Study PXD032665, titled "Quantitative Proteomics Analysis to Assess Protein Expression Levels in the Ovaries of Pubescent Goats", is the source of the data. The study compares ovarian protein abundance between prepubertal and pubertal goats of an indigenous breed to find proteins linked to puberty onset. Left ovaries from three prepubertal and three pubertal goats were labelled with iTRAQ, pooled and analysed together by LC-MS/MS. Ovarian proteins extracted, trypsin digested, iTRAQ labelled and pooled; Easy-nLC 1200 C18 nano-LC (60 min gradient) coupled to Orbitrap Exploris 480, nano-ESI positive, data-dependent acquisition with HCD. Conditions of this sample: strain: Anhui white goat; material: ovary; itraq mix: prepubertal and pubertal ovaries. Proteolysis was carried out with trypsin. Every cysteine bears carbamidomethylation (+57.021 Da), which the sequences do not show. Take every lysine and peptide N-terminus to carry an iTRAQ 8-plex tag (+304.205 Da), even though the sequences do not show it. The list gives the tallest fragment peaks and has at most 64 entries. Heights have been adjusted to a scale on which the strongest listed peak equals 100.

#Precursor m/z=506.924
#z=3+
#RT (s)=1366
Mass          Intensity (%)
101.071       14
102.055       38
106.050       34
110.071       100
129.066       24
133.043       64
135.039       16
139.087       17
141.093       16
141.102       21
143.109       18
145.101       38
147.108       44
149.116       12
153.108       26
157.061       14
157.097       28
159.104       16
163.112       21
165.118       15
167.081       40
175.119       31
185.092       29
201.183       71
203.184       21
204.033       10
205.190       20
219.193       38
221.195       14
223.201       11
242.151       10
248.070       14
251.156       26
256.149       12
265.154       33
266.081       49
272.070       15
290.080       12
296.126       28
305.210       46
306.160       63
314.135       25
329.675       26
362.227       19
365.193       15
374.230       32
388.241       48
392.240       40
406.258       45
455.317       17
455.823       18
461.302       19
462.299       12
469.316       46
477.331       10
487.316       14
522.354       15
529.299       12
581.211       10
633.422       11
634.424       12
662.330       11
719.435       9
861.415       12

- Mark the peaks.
  Q immonium at 101.071, E immonium at 102.055, H immonium at 110.071, y1 at 175.119, b2-H2O++ at 256.149, b2++ at 265.154, cleaved tag at 305.210, y2 at 306.160, b3++ at 329.675, b4++ at 365.193, b1 at 392.240, b2 at 529.299, y5 at 662.330, y7 at 861.415

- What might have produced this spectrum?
  SHEAQIQDMR
Probability: 99%
Close rivals: nothing close

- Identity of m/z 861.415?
  Ion y7 is the peak at m/z 861.415: the last 7 residues (AQIQDMR), charge 1+.

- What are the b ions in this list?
  b1, b2, b3 and b4.